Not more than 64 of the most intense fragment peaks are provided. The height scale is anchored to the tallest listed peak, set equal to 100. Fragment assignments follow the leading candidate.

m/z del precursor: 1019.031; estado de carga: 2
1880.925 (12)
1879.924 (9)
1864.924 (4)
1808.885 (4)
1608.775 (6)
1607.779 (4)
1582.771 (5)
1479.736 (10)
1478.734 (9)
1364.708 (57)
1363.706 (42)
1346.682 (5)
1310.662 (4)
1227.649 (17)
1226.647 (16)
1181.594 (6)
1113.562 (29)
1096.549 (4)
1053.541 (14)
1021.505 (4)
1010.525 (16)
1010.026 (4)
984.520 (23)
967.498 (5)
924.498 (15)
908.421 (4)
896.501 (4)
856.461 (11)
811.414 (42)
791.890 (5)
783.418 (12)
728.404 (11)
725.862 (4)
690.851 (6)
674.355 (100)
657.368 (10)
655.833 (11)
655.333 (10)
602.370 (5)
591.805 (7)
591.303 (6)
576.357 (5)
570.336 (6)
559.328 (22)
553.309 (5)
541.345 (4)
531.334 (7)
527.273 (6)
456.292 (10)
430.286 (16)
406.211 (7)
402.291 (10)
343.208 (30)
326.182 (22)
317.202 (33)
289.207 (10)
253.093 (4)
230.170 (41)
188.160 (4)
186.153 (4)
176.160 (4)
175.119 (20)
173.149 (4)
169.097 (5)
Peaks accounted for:
y1 +R: 175.12
y3 +PA: 343.21
y4 +I: 456.29
y5 +N: 570.34
y6 +S: 657.37
y7 +A: 728.40
y8 +Q: 856.46
y9 +Q: 984.52
y10 +E: 1113.56
y11 +I: 1226.65
y12 +H: 1363.71
y13 +D: 1478.73
y14 +E: 1607.78
b1 +[TMT6plex]-S: 317.20
b2 +L: 430.29
b3 +E: 559.33
b4 +D: 674.36
b5 +H: 811.41
b6 +I: 924.50
b7 +E: 1053.54
b8 +Q: 1181.59
b8++: 591.30
b9++ +Q: 655.33
b10++ +A: 690.85
y3-NH3: 326.18
y5-NH3: 553.31
y9-NH3: 967.50
y12-NH3: 1346.68
a1: 289.21
a2: 402.29
a3: 531.33
a5: 783.42
a6: 896.50
precursor-H2O++: 1010.03
precursor-NH3++: 1010.53
internal PA: 169.10
internal DH: 253.09
intact tag: 230.17
b8++ iso1: 591.81
b9++ iso1: 655.83
y11 iso1: 1227.65
y12 iso1: 1364.71
y13 iso1: 1479.74
y14 iso1: 1608.78
Call: [TMT6plex]-SLEDHIEQQASNIPAR (99%)
Modifications: a TMT 6/10/11-plex tag on the N-terminus | Calculated mass: 2036.0490 Da | Intensity explained: 88% | Source protein: Muscle-specific protein 300 kDa (Msp300, M9MRD1) | Location: 4342-4357 | Residues whose order the peaks leave open: P14-A15

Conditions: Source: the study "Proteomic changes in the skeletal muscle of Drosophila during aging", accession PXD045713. The sample was prepared from Drosophila melanogaster. The study asks how the skeletal muscle proteome of Drosophila changes with age, as part of work on the ubiquitin-conjugating enzyme UBE2D/eff in proteostasis. Thoraces from young (1-week) and old (8-week) male w1118 flies (5 biological replicates each) were TMT-labelled, pooled and fractionated, so every run holds all samples. Sample conditions: run type: fraction series; strain: w1118; material: thorax (skeletal muscle), male; mixed conditions: age 1 week and 8 weeks; fraction: 5. Enzymatic digestion was performed using trypsin. Fragmentation: HCD; instrument: Orbitrap Fusion.